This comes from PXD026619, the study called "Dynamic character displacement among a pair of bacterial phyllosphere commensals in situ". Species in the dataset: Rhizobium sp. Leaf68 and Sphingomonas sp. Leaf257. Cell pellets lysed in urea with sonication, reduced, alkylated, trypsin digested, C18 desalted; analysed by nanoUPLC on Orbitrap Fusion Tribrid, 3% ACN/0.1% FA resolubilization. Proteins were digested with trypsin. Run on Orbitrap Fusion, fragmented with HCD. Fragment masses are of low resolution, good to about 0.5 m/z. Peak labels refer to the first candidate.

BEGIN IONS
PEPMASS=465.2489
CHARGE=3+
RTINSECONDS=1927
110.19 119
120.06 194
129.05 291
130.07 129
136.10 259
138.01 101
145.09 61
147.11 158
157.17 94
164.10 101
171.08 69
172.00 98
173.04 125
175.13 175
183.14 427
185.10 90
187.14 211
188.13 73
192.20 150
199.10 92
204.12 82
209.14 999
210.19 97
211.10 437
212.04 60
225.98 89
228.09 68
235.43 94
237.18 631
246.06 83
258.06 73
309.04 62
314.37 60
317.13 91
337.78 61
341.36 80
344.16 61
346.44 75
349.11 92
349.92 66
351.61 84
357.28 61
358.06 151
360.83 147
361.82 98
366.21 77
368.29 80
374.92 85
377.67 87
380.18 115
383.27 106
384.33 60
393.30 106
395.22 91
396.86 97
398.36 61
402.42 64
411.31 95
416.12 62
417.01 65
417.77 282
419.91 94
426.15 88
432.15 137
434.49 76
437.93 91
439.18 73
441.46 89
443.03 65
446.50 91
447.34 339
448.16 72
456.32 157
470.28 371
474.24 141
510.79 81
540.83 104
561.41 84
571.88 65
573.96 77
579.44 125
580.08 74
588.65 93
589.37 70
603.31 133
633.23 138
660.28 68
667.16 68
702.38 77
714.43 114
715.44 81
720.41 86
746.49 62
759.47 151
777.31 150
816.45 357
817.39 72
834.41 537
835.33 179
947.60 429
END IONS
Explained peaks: 209.14 [a2]; 237.18 [b2]; 834.41 [y8]; 947.60 [y9]; 470.28 [y4]; 447.34 [b4]; 417.77 [y8^2]; 136.10 [Y immonium]; 835.33 [y8 13C]; 175.13 [y1]; 777.31 [y7]; 360.83 [y6^2]; 474.24 [y9^2]; 633.23 [y5]; 579.44 [y11^2]; 383.27 [y3]; 157.17 [y1-H2O]; 720.41 [y6]; 246.06 [y2]; 702.38 [y6-H2O]; 366.21 [y3-NH3]; 448.16 [b4 13C]; 337.78 [b7^2]
ID: HVPLIGGSYSHAR
Confidence in the match: very high
PTMs: none; Calculated monoisotopic mass: 1392.7262 Da; Share of listed intensity explained: 40%; Bond coverage: 10 of 12; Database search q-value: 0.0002; Observed mass: 1392.725 Da